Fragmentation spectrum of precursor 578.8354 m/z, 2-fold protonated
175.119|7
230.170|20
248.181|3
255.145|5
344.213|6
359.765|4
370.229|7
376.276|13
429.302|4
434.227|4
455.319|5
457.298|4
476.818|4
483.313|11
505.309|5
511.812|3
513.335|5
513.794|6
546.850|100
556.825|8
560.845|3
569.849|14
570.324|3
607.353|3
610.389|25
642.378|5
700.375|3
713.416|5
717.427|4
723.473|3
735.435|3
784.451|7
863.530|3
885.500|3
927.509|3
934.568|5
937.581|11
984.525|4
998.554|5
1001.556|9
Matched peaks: y1 175.12 | y7 700.38 | b1 344.21 | b2 457.30 | b4 642.38 | b5 713.42 | b6 784.45 | b7 885.50 | y2-NH3 255.15 | a2 429.30 | precursor-NH3^2+ 570.32 | intact tag 230.17
Interpretation: (tmt)-NLANAATPR (confidence 99%)
Chemical formula: C46[13C]4H86N15[15N]O15
Theoretical neutral mass: 1155.6563 Da
Precursor error: -0.1 ppm
Intensity explained: 21%
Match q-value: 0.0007
Precursor neutral mass: 1155.656 Da

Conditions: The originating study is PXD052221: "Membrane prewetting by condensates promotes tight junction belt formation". Sample organism: Canis lupus familiaris. Proteolysis: trypsin. For these measurements the instrument was Orbitrap Fusion Lumos.